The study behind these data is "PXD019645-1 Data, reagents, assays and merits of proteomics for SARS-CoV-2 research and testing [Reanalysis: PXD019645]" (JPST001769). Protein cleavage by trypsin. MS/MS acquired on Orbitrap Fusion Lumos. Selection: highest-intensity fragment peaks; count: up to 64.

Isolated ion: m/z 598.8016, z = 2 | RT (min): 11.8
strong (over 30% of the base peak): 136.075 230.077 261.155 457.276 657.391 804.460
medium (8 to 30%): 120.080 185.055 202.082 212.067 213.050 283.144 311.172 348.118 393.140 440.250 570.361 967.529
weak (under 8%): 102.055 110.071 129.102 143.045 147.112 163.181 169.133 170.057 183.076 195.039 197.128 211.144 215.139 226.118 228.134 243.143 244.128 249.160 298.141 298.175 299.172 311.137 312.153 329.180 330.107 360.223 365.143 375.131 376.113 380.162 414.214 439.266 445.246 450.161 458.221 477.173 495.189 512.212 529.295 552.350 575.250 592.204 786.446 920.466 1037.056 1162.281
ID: DNYFSLPVNK [0.99]
Molecular formula: C55H81N13O17 | Bond coverage: 8 of 9 | Neutral mass: 1195.589 Da
Annotated peaks:
120.080,imm. F
129.102,y1-H2O
136.075,imm. Y
147.112,y1
169.133,internal PV-CO
197.128,internal PV
202.082,a2
211.144,internal LP
212.067,b2-H2O
213.050,b2-NH3
230.077,b2
243.143,y2-H2O
244.128,y2-NH3
261.155,y2
283.144,internal YF-CO
298.175,internal SLP
311.137,internal YF
311.172,internal PVN
360.223,y3
365.143,a3
375.131,b3-H2O
376.113,b3-NH3
393.140,b3
439.266,y4-H2O
440.250,y4-NH3
445.246,internal FSLP
457.276,y4
512.212,internal NYFS
570.361,y5
657.391,y6
786.446,y7-H2O
804.460,y7
967.529,y8